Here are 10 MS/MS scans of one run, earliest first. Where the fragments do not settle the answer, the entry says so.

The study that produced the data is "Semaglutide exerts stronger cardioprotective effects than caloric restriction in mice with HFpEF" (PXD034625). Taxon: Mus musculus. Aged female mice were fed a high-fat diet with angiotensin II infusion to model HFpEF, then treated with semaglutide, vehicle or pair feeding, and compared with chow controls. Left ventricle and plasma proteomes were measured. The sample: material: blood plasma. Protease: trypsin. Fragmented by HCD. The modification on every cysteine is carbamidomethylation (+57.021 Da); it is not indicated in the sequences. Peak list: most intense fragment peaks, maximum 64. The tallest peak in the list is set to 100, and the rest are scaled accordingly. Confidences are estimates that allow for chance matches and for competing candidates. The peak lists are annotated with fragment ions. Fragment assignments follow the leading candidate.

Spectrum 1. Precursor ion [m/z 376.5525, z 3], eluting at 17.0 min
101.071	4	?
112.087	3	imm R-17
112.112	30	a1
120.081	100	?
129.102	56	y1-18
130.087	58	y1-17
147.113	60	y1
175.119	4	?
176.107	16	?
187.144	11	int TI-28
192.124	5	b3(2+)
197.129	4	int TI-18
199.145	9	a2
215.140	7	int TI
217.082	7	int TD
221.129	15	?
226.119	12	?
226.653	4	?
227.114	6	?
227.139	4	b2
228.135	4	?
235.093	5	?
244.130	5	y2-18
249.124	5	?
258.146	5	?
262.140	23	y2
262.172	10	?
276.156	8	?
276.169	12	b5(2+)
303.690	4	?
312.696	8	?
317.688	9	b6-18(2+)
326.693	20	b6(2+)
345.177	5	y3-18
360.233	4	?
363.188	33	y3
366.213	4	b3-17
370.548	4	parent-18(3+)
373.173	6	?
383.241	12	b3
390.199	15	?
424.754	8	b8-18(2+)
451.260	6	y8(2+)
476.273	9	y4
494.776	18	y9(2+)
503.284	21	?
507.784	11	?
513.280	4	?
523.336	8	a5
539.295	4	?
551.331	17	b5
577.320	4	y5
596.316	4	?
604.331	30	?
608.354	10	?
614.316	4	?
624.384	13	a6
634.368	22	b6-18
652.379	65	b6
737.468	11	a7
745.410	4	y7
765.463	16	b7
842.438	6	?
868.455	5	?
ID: [+26.0157]-LSRPATITDK
Certainty: 90%
Mass error: +0.9 ppm | Matched intensity: 64% | Taxon: Mus musculus

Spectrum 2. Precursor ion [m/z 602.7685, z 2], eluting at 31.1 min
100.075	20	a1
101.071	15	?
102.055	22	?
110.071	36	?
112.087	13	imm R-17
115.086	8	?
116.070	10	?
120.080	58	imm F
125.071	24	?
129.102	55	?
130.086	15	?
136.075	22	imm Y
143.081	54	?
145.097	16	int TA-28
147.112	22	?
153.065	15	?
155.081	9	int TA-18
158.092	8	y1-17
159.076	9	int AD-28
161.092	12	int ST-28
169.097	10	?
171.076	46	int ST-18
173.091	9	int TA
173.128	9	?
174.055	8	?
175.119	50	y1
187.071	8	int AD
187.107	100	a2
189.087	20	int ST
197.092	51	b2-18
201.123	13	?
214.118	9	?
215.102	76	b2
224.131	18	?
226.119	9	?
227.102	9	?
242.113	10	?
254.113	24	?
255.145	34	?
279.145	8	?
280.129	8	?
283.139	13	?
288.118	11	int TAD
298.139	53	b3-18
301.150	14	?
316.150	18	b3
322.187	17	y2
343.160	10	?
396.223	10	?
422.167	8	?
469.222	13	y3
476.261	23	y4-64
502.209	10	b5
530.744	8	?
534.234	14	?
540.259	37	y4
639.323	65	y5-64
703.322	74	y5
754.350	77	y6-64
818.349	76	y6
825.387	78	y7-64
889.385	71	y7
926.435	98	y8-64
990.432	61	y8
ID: [+26.0157]-TSTADYAM[+15.9949]FR
Certainty: 90%
Mass error: -0.5 ppm | Matched intensity: 72% | Taxon: Mus musculus

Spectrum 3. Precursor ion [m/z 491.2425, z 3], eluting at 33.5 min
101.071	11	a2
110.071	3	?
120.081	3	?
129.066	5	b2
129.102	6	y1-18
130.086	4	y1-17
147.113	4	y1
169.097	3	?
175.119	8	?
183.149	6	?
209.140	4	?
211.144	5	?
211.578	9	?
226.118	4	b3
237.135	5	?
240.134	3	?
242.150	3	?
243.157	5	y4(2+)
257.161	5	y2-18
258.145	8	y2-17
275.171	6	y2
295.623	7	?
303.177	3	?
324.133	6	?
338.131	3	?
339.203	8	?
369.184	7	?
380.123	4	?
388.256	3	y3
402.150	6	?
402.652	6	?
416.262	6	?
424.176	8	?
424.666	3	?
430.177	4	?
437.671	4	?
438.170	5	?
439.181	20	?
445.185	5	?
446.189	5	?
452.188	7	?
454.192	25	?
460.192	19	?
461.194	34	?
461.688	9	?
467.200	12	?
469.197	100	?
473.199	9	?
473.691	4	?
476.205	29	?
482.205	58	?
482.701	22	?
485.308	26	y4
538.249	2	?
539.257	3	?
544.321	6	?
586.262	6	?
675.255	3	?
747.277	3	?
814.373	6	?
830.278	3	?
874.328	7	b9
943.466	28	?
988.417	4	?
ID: AGPAVPQEAIPLQK + an iron(III) ion in place of three protons (+52.911 Da) (site open)
Certainty: 40%

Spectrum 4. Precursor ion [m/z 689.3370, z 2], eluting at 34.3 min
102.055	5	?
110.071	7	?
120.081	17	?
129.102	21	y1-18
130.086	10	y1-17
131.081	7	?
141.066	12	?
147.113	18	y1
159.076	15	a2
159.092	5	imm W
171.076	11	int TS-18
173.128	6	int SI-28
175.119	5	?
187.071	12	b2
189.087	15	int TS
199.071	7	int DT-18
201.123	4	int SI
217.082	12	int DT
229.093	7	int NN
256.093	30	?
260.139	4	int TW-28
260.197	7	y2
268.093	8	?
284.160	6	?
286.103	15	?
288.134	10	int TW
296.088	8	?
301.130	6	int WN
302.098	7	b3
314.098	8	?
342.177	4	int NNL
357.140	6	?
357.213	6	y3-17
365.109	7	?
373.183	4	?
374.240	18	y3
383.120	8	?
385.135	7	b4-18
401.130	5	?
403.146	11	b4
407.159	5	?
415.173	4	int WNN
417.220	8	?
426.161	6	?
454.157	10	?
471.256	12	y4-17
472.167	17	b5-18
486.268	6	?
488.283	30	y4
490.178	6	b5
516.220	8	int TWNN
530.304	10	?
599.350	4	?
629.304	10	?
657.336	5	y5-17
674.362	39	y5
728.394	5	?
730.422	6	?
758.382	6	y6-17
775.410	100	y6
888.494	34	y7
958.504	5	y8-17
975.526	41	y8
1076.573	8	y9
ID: [+27.9949]-ASDTSITWNNLK
Certainty: 80%
Alternatives: AS[+27.9949]DTSITWNNLK, 5%
The peaks do not settle the modification site.

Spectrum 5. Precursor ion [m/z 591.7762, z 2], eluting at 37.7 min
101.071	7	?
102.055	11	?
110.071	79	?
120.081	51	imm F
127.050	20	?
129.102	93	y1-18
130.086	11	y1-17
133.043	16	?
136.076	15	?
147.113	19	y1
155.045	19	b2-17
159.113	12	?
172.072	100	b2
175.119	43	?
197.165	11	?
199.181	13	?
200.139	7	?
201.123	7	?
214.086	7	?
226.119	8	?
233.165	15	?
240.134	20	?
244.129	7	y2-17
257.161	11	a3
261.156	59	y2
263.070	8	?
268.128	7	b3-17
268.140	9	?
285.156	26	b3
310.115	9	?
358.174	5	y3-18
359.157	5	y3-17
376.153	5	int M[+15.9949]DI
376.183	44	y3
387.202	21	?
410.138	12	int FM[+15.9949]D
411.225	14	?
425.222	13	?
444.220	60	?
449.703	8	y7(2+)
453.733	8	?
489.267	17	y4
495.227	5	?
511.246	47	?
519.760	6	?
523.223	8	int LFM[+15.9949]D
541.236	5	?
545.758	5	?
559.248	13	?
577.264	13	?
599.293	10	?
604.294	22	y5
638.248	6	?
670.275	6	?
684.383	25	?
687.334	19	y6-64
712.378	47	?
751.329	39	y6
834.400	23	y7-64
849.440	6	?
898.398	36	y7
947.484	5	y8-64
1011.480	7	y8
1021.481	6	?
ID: GNLFM[+15.9949]DIN[+0.9840]NK
Certainty: 95%
Elemental formula: C50H79N13O18S | Mass error: -0.7 ppm | Matched intensity: 51% | Taxon: Mus musculus

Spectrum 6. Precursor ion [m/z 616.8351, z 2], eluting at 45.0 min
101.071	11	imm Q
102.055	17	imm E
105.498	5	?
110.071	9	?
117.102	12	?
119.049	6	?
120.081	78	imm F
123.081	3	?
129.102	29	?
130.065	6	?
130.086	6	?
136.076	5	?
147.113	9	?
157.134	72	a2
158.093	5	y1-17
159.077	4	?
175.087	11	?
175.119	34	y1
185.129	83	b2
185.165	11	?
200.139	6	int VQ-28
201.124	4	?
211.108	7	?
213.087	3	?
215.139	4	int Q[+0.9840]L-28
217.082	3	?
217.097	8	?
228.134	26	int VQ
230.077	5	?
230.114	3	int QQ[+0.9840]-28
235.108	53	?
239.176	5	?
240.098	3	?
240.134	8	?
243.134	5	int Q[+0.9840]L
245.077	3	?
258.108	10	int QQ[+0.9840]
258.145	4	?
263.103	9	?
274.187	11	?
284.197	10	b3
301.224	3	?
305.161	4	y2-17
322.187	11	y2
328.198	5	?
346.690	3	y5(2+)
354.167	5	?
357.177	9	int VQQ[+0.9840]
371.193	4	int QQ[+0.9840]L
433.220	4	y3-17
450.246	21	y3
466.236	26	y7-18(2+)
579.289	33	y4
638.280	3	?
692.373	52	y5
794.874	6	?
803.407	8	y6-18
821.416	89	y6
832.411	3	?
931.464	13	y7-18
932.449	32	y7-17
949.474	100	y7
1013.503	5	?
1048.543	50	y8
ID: ALVQQ[+0.9840]LEQFR
Certainty: 99%
Elemental formula: C55H89N15O17 | Mass error: -0.4 ppm | Matched intensity: 75% | Taxon: Mus musculus

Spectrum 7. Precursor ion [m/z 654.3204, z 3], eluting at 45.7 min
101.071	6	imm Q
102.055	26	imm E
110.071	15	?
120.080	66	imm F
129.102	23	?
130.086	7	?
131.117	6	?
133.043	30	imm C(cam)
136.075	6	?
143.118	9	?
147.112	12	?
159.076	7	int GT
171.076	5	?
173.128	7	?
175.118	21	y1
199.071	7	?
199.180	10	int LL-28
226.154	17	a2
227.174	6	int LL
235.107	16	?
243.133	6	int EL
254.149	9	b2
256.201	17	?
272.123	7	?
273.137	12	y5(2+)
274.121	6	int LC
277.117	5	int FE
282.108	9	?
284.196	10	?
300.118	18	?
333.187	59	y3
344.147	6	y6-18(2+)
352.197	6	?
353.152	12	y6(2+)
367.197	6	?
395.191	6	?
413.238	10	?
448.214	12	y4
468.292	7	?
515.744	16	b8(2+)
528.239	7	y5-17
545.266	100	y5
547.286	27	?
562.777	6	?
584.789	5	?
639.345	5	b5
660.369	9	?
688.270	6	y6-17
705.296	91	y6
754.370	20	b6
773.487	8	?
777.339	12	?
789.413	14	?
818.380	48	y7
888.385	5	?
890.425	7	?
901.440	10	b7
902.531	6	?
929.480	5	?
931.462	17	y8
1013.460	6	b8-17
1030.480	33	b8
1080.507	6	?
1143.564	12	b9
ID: [+26.0157]-NLKQEDFELLCPDGTR
Certainty: 75%

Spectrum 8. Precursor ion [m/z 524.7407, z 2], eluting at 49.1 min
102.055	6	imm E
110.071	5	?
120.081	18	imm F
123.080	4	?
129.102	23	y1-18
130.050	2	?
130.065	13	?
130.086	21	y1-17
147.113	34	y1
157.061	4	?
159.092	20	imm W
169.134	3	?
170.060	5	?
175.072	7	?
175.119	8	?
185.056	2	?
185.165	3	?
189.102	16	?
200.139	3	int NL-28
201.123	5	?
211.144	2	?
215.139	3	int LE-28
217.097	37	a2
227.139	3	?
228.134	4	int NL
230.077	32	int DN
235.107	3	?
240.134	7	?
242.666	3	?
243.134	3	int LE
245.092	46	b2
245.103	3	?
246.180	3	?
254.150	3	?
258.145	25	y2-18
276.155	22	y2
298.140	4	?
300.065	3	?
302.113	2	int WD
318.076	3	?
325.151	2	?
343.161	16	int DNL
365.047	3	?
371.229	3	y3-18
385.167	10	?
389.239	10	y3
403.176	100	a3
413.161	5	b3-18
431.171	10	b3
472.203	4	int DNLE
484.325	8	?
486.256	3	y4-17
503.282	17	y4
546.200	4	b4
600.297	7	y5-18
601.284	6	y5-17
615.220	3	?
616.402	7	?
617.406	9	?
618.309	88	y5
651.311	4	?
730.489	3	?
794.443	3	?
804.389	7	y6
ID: D[-18.0106]FWDNLEK
Certainty: 90%
Elemental formula: C49H65N11O15 | Mass error: +0.7 ppm | Matched intensity: 78% | Taxon: Mus musculus

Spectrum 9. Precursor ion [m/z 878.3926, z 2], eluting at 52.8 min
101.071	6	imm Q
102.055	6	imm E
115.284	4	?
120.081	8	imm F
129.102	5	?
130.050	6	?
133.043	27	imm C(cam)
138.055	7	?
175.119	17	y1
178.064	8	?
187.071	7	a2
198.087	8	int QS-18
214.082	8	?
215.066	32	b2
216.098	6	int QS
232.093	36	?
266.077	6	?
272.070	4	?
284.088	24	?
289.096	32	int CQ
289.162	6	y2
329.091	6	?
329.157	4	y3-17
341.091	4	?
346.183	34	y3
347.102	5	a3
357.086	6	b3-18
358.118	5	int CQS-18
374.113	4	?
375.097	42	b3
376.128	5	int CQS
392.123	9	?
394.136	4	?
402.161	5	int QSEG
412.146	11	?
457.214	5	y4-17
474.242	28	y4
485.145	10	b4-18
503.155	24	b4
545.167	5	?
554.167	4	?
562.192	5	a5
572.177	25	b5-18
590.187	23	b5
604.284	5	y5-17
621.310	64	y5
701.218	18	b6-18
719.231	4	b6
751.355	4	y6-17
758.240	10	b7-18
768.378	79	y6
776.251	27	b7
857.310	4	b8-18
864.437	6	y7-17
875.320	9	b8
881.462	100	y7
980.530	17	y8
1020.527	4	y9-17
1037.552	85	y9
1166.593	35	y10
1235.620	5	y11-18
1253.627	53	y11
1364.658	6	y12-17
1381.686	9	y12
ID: [+27.9949]-GECQSEGVLFFQGNR
Certainty: 90%
Elemental formula: C74H110N22O26S | Mass error: +1.4 ppm | Matched intensity: 86%

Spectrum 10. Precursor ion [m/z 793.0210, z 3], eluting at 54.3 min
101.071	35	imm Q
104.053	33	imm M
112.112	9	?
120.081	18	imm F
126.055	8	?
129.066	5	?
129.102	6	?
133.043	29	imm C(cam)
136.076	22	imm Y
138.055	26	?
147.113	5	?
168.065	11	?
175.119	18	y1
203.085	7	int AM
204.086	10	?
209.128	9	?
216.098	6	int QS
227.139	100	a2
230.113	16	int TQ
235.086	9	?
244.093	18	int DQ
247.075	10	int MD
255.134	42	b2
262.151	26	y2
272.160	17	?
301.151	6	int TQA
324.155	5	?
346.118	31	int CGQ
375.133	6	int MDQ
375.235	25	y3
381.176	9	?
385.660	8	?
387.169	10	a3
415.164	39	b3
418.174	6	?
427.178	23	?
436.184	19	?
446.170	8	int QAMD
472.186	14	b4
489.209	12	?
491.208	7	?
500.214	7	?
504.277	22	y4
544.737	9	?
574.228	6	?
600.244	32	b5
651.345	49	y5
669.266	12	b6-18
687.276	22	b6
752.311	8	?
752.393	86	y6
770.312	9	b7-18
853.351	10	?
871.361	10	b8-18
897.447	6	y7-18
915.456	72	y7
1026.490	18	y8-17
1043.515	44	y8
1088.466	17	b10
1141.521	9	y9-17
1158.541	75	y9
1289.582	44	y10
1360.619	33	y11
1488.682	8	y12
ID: [+26.0157]-DLCGQSTTQAMDQYTFELSR
Certainty: 85%
Mass error: +2.1 ppm | Matched intensity: 81% | Taxon: Mus musculus